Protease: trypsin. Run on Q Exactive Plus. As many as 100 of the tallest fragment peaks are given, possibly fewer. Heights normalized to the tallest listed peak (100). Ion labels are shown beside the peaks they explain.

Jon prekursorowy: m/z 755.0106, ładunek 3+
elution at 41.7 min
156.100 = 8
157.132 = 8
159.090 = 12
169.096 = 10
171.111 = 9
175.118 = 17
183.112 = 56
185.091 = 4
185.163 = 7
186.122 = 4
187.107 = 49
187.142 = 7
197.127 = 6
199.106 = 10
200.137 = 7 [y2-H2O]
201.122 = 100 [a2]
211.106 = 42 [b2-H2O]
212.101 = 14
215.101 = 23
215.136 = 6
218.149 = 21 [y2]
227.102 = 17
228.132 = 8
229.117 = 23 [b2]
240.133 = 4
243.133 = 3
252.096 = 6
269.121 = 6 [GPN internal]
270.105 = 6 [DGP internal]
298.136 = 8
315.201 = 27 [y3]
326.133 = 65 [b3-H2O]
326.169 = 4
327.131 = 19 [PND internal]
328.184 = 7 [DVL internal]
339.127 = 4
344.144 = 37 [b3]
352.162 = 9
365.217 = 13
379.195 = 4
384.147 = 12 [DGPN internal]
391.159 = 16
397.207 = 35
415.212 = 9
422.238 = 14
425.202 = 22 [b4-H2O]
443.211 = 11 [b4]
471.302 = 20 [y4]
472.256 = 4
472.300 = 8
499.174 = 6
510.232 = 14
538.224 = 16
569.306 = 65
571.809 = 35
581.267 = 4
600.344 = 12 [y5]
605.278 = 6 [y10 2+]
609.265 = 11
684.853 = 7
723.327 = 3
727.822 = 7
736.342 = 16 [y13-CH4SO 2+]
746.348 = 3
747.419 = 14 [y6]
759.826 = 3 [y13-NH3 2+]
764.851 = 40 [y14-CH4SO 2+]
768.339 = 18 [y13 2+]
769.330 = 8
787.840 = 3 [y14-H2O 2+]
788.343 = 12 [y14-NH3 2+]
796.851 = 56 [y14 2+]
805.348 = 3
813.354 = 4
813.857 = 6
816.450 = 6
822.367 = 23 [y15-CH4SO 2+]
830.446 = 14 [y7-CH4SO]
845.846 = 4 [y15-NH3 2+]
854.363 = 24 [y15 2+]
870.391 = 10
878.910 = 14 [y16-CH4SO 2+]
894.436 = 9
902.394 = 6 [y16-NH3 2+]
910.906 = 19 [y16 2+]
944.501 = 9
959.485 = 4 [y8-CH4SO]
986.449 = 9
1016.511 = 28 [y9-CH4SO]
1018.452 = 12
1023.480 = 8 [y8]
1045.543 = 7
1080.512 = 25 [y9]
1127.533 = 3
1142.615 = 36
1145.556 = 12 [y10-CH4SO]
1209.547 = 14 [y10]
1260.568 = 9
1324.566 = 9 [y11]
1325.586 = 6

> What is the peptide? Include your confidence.
EVDVLDGPNDEGEM(+15.99)FERPAK 99%

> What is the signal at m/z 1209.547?
Ion y10 is the peak at m/z 1209.547: the last 10 residues (EGEMFERPAK), charge 1+.

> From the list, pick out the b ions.
b2, b3 and b4.

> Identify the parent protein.
Cytochrome c domain-containing protein (PTTT1_LOCUS52094, A0A8J9SJG0), residues 90 to 109.